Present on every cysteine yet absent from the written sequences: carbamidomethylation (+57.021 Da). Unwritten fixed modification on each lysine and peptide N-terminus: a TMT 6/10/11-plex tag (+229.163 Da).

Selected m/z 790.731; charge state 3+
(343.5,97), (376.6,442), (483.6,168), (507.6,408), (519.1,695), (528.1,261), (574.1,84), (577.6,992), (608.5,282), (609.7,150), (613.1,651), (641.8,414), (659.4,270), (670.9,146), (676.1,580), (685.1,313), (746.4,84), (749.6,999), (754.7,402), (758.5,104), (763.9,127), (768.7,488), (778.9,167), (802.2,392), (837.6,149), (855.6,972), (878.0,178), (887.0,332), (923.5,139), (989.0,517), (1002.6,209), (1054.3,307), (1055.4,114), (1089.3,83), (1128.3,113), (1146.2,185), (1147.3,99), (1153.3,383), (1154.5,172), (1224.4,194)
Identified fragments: 376.6: y1; 507.6: y2; 608.5: y3; 768.7: y4; 855.6: y5; 1002.6: y6; 574.1: y8++; 343.5: b1; 528.1: b8++; 577.6: b9++; 613.1: b10++; 641.8: b11++; 685.1: b12++; 758.5: b13++; 802.2: b14++; 837.6: y5-H2O; 676.1: b12-H2O++; 749.6: b13-H2O++; 923.5: b16-H2O++; 989.0: b17-H2O++
Proposed sequence: LPDDDPTAVAGSFSCTMK (near certain)
Formula: C96[13C]8H166N22[15N]2O34S2; Monoisotopic mass: 2369.1649 Da; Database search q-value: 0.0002; Taxon: Homo sapiens; Order not shown by the fragments: P2-A8

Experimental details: Material from Homo sapiens was analysed. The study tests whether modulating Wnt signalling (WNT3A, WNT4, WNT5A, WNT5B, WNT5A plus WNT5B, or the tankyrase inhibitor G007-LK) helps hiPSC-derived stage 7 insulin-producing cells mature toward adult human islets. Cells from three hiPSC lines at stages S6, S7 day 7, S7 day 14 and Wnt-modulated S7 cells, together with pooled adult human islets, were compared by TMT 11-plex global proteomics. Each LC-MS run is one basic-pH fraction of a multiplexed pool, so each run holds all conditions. Sample conditions: run type: fraction series; material: hiPSC-derived pancreatic endocrine cells and adult pancreatic islets (mixed in TMT pool); extract: basic pH reversed-phase peptide fraction. Protein cleavage by trypsin. MS2 spectra: CID, acquired on Orbitrap Fusion. Expect fragment mass errors of up to 0.5 m/z.